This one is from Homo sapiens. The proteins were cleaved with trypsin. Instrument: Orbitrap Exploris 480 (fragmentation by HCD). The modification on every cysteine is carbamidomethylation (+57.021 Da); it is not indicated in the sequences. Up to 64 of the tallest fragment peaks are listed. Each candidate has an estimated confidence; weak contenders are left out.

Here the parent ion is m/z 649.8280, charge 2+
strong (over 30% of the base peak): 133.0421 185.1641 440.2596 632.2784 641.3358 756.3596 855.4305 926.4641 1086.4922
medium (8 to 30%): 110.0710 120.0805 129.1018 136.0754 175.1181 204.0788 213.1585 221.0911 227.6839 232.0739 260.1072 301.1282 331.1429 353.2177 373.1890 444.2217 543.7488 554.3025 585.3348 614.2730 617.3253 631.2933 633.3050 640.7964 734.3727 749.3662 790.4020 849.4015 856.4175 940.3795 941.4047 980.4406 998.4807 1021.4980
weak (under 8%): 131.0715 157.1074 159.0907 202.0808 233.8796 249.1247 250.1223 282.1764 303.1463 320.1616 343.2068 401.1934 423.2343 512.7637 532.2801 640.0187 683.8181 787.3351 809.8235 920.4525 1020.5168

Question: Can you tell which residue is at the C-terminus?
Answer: R = arginine.

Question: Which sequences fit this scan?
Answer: LVCAVDSNPPAR
Assignment confidence: 0.99
Lower-ranked matches: none

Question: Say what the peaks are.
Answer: 756.36 y7, 1086.49 y10, 855.43 y8, 926.46 y9, 440.26 y4, 185.16 a2, 641.34 y6, 133.04 C(cam) immonium, 232.07 int(CA), 331.14 int(VCA), 373.19 b3, 444.22 b4, 204.08 int(CA-CO), 543.75 y10^2+, 213.16 b2, 175.12 y1, 554.30 y5, 260.11 int(VC), 423.23 y4-NH3, 202.08 int(SN), 343.21 y3, 157.11 y1-H2O

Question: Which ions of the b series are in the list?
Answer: b2, b3 and b4.